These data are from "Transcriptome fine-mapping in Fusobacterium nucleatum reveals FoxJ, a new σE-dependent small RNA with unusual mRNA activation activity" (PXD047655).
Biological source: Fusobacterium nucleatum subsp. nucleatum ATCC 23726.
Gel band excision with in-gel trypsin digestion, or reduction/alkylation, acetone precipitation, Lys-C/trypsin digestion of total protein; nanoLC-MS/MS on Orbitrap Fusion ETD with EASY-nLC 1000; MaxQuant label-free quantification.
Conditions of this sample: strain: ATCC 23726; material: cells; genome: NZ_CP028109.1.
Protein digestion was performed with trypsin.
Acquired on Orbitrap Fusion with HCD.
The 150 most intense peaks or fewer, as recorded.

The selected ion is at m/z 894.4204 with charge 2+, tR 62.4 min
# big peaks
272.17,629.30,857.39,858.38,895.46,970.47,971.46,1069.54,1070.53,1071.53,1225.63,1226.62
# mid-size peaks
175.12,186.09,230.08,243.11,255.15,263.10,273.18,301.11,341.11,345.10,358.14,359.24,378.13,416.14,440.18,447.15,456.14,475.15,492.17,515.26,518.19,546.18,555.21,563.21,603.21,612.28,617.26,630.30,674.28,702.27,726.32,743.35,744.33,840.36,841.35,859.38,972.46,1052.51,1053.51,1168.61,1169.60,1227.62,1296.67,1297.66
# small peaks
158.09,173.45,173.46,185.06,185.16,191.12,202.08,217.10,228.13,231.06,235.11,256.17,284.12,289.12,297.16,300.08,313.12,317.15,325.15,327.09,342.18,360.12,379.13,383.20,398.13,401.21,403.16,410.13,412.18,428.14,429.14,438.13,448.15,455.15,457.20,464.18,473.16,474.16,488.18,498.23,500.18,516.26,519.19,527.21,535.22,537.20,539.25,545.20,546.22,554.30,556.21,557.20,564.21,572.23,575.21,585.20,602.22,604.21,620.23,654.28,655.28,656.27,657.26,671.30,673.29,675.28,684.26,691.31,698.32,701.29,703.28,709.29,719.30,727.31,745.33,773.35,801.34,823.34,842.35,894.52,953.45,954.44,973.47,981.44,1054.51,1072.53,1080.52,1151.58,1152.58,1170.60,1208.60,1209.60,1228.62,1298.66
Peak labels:
y1: 175.12
y2: 272.17
y3: 401.21
y4: 515.26
y5: 629.30
y6: 743.35
y7: 857.39
y8: 970.47
y9: 1069.54
y10: 1168.61
y11: 1225.63
y12: 1296.67
b2: 263.10
b3: 378.13
b4: 492.17
b5: 563.21
b6: 620.23
b7: 719.30
y1-17: 158.09
y2-17: 255.15
y3-18: 383.20
y4-17: 498.23
y5-17: 612.28
y6-17: 726.32
y7-17: 840.36
y8-17: 953.45
y9-17: 1052.51
y10-17: 1151.58
y11-17: 1208.60
b3-18: 360.12
b4-17: 475.15
b5-18: 545.20
b5-17: 546.18
b6-18: 602.22
b6-17: 603.21
b7-18: 701.29
b7-17: 702.27
b8-17: 801.34
a2: 235.11
a4: 464.18
a5: 535.22
a7: 691.31
internal NA: 186.09
internal DN-28: 202.08
internal IN: 228.13
internal DN: 230.08
internal DD: 231.06
internal NAG: 243.11
internal GVV: 256.17
internal DNA: 301.11
internal INN: 342.18
internal DDN: 345.10
internal NNE: 358.14
internal DDNA: 416.14
y2 M+1: 273.18
b3 M+1: 379.13
y4 M+1: 516.26
b5 M+1: 564.21
b6-17 M+1: 604.21
y5 M+1: 630.30
b7-17 M+1: 703.28
y10-17 M+1: 1152.58
y11-17 M+1: 1209.60
y12 M+1: 1297.66
y12 M+2: 1298.66
Best hit: FDDNAGVVINNNNEPR
Certainty: near certain, 99%
Lower-ranked matches: n/a
Elemental formula: C74H114N24O28
Calculated monoisotopic mass: 1786.8234 Da
Intensity explained: 50%
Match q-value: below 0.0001
Order taken from the database: F1-D2